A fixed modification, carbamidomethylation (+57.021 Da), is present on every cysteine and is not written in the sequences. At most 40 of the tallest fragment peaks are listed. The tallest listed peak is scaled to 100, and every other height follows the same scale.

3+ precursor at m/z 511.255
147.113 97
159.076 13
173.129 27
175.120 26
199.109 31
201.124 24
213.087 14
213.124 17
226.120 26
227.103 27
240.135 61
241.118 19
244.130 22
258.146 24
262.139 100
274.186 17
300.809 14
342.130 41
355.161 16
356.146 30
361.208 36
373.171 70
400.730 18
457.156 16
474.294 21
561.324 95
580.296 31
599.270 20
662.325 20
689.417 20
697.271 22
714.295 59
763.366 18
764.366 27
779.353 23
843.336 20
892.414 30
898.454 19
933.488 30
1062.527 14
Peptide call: KEDPEDEKSLVDK
Confidence: 99%
Other possibilities: none found
Mods: none
Molecular formula: C64H106N16O27
Calculated mass: 1530.7413 Da
Bond coverage: 11 of 12
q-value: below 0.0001
Taxon: Rattus norvegicus
Order not fixed by the main ion series: K1-E2
Fragment matches: 147.11 y1, 262.14 y2, 361.21 y3, 474.29 y4, 561.32 y5, 689.42 y6, 933.49 y8, 1062.53 y9, 580.30 y10^2, 258.15 b2, 373.17 b3, 599.27 b5, 714.30 b6, 843.34 b7, 244.13 y2-18, 400.73 y7-18^2, 240.14 b2-18, 241.12 b2-17, 355.16 b3-18, 356.15 b3-17, 227.10 b4-17^2, 697.27 b6-17, 173.13 internal SL-28, 201.12 internal SL, 213.09 internal DP, 342.13 internal EDP, 457.16 internal DPED

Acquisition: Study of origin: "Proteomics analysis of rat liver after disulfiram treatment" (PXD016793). The sample was obtained from Rattus norvegicus. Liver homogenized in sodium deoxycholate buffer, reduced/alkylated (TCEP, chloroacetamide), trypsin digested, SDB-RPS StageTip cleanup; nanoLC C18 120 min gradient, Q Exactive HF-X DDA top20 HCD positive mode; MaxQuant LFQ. Sample details: strain: Sprague-Dawley; material: liver; treatment: disulfiram; dose: 100 mg/kg body weight; medium: standard diet; time: 12 weeks. The protease used was trypsin. Fragmentation was carried out by HCD.